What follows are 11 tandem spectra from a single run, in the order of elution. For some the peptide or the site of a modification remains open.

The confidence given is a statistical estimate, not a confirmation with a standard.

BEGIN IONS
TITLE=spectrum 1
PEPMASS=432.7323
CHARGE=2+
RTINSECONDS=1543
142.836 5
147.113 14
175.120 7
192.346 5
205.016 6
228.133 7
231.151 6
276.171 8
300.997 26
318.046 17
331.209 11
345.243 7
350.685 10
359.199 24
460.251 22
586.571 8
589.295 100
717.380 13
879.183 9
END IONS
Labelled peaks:
- 175.120: y1 +R
- 331.209: y3 +GV
- 460.251: y4 +E
- 589.295: y5 +E
- 359.199: y6^2+ +K
- 276.171: b2 +FK
- 350.685: y6-17^2+
Likeliest peptide: FKEEGVR
ID confidence: very strong
Elemental formula: C38H61N11O12
Calculated monoisotopic mass: 863.4501 Da
Matched intensity: 60%
Bonds covered: 5 of 6

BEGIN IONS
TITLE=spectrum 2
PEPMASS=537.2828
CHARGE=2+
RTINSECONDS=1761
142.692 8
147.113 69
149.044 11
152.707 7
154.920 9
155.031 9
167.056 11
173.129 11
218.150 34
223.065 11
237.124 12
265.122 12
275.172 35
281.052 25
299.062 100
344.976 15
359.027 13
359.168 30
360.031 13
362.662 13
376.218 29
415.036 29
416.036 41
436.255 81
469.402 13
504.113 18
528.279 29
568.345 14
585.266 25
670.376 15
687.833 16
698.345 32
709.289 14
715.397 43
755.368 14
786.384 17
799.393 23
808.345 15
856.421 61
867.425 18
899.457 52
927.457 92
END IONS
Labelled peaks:
- 147.113: y1 +K
- 218.150: y2 +A
- 275.172: y3 +G
- 376.218: y4 +T
- 715.397: y7 +PEL
- 436.255: y8^2+ +R
- 359.168: b3 +SDR
- 585.266: b5 +PE
- 698.345: b6 +L
- 799.393: b7 +T
- 856.421: b8 +G
- 927.457: b9 +A
- 899.457: a9
- 528.279: precursor-18^2+
Likeliest peptide: SDRPELTGAK
ID confidence: very strong
Elemental formula: C44H76N14O17
Calculated monoisotopic mass: 1072.5513 Da
Matched intensity: 56%
Bonds covered: 7 of 9

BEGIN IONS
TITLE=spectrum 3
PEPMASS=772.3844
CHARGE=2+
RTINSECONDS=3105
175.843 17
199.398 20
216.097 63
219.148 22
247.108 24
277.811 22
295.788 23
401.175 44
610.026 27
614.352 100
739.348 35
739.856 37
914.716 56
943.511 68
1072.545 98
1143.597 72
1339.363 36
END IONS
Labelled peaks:
- 614.352: y5
- 943.511: y8 +ESL
- 1072.545: y9 +E
- 1143.597: y10 +A
- 216.097: b2 +NT
- 401.175: b4 +NA
Likeliest peptide: NTNAAEESLPEIQK
ID confidence: strong
Elemental formula: C64H106N18O26
Calculated monoisotopic mass: 1542.7526 Da
Matched intensity: 58%
Bonds covered: 5 of 13

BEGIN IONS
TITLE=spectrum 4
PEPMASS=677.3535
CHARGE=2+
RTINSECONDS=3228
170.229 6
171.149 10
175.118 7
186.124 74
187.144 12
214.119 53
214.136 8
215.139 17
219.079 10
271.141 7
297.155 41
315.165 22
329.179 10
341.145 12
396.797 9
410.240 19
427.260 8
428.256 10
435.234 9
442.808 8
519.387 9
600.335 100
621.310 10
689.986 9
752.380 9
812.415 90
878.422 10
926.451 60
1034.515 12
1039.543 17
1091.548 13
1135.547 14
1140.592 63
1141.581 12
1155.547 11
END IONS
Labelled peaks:
- 600.335: y5
- 812.415: y7 +PD
- 926.451: y8 +N
- 1039.543: y9 +L
- 1140.592: y10 +T
- 214.119: b2 +NV
- 315.165: b3 +T
- 297.155: b3-18
- 410.240: b4-18
- 186.124: a2
- 187.144: internal TL-28
- 215.139: internal TL
- 329.179: internal TLN
- 341.145: internal PNE
Likeliest peptide: NVTLNPDPNEIK
ID confidence: strong
Elemental formula: C58H96N16O21
Calculated monoisotopic mass: 1352.6936 Da
Matched intensity: 75%
Bonds covered: 5 of 11

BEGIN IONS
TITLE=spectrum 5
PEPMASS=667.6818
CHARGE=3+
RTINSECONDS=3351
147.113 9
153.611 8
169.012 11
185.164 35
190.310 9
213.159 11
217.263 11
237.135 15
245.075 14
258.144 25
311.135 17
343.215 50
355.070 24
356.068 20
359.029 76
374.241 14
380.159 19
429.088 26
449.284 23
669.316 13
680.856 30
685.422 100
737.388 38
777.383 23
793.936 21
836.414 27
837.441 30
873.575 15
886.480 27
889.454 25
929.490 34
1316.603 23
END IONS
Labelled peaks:
- 147.113: y1 +K
- 374.241: y3 +VQ
- 685.422: y6 +PTL
- 343.215: y6^2+
- 929.490: y8 +DE
- 213.159: b2 +VL
- 449.284: b4 +VH
- 886.480: b8
- 1316.603: b12
- 258.144: y2-17
- 836.414: y15-18^2+
- 185.164: a2
- 237.135: internal VH
- 245.075: internal ED
Likeliest peptide: VLVHPPQDGEDEPTLVQK
ID confidence: strong
Elemental formula: C88H141N23O30
Calculated monoisotopic mass: 2000.0215 Da
Matched intensity: 49%
Bonds covered: 7 of 17

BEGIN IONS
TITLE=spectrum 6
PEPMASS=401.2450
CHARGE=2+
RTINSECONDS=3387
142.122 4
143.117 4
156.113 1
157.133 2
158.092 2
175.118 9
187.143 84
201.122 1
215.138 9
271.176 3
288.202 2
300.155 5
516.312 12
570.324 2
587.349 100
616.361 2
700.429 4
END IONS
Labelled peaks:
- 175.118: y1 +R
- 288.202: y2 +I
- 516.312: y4 +DI
- 587.349: y5 +A
- 700.429: y6 +I
- 215.138: b2 +TI
- 158.092: y1-17
- 271.176: y2-17
- 570.324: y5-17
- 187.143: a2
- 300.155: internal IAD
Likeliest peptide: TIADIIR
ID confidence: very strong
Elemental formula: C35H64N10O11
Calculated monoisotopic mass: 800.4756 Da
Matched intensity: 94%
Bonds covered: 5 of 6

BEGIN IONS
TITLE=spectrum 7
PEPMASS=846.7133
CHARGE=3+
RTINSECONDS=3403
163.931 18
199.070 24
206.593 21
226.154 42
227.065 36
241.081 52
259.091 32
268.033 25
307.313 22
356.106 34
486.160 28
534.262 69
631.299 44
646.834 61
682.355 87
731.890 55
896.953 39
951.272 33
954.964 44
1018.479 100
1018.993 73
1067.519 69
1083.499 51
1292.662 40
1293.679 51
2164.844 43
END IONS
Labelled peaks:
- 1067.519: y9
- 534.262: y9^2+
- 1292.662: y11 +PK
- 646.834: y11^2+
- 682.355: y12^2+ +A
- 731.890: y13^2+ +V
- 1018.479: y18^2+
- 227.065: b2-18
- 356.106: b3-18
- 226.154: internal PK
- 241.081: internal EE-18
- 259.091: internal EE
Likeliest peptide: EDEEEDDDVVAPKPPIEPEEEK
ID confidence: strong
Elemental formula: C107H164N24O47
Calculated monoisotopic mass: 2537.1181 Da
Matched intensity: 57%
Bonds covered: 5 of 21

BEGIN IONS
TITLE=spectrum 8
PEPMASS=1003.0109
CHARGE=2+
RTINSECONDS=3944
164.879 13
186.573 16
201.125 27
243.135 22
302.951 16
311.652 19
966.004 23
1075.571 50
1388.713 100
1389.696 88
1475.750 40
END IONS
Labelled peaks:
- 1075.571: y9
- 1388.713: y12 +PES
- 1475.750: y13 +S
- 201.125: b2 +TV
- 243.135: internal IE
Likeliest peptide: TVIESSPESPVTITEPYR
ID confidence: weak

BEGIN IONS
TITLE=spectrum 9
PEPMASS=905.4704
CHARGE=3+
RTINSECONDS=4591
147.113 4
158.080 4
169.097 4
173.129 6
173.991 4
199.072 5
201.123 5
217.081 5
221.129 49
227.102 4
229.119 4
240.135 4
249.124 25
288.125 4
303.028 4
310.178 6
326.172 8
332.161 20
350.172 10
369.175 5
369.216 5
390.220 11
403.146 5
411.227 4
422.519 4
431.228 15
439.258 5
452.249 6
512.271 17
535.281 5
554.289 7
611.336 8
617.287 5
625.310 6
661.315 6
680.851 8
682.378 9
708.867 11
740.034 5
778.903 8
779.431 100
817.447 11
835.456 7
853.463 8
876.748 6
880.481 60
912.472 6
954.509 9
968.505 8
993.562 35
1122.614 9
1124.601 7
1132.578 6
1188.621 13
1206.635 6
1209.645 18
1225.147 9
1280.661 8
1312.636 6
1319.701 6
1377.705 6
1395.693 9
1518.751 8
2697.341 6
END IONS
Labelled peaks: no assignments
Likeliest peptide: not identified

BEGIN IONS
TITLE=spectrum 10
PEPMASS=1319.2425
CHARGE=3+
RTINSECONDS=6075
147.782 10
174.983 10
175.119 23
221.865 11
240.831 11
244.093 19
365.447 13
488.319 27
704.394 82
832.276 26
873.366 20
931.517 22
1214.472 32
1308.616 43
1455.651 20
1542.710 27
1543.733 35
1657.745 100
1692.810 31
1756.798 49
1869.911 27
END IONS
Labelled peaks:
- 175.119: y1 +R
- 488.319: y4 +SLL
- 704.394: y6 +SE
- 931.517: y8 +NL
- 1308.616: y11 +DDM[Oxidation]
- 1455.651: y12 +F
- 1542.710: y13 +S
- 1657.745: y14 +D
- 1756.798: y15 +V
- 1869.911: y16 +I
- 832.276: b8
- 1214.472: b12
- 1692.810: y15-64
- 244.093: internal NE
Likeliest peptide: DNGPDGM[Oxidation]EPEGVIESNWNEIVDSFDDM[Oxidation]NLSESLLR
ID confidence: strong
Elemental formula: C165H251N43O66S2
Calculated monoisotopic mass: 3954.7048 Da
Matched intensity: 83%
Bonds covered: 12 of 34

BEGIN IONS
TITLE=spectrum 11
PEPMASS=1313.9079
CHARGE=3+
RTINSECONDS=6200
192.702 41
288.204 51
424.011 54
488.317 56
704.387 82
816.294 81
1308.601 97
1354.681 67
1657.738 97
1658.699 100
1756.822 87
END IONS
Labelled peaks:
- 288.204: y2 +LR
- 488.317: y4 +SL
- 704.387: y6 +SE
- 1308.601: y11
- 1657.738: y14 +DSF
- 1756.822: y15 +V
- 816.294: b8
Likeliest peptide: DNGPDGMEPEGVIESNWNEIVDSFDDM[Oxidation]NLSESLLR
ID confidence: weak

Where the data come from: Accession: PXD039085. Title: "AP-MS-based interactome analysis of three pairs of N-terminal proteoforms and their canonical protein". The sample was prepared from Homo sapiens. The sample: strain: HEK293T; material: cells (anti-FLAG pull-down from lysate); treatment: bait EIF4A1-FLAG canonical (full-length). Proteolysis: trypsin. Spectra were acquired by HCD fragmentation; the instrument was Q Exactive HF.